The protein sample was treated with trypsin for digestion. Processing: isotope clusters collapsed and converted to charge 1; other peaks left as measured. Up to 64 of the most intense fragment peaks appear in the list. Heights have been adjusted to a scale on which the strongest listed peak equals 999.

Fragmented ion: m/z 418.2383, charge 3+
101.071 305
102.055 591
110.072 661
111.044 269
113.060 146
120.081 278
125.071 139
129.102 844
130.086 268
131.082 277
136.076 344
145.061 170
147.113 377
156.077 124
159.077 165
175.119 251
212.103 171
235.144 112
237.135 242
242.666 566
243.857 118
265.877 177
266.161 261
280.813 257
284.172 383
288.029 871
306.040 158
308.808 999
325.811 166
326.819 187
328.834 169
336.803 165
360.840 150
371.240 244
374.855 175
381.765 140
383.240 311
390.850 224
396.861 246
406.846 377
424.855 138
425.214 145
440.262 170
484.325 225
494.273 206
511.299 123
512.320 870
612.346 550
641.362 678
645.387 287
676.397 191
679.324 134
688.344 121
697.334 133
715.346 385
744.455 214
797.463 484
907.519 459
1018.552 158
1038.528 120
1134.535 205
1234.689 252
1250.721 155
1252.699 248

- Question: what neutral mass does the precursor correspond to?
  Neutral mass = 3 × (m/z − 1.00728) = 1251.693 Da.

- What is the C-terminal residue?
  K = lysine.

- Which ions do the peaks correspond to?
  147.113: y1 +K
284.172: y2 +H
383.240: y3 +V
511.299: y4 +Q
612.346: y5 +T
512.320: b4
641.362: b5 +E
129.102: y1-H2O
130.086: y1-NH3
266.161: y2-H2O
494.273: y4-NH3
371.240: a3
484.325: a4
1252.699: parent
101.071: immonium Q
102.055: immonium E
110.072: immonium H

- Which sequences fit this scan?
  LREIETQVHK (very high, 99%)

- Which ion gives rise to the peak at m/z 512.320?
  The annotation at m/z 512.320 is b4, which stands for the first 4 residues (LREI), charge 1+.

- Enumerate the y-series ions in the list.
  y1, y2, y3, y4 and y5.

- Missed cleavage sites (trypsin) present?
  1, after R2.

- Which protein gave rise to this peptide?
  leucine--tRNA ligase (LOC107805395, A0A1S4B7I8, Nicotiana tabacum), residues 15 to 24.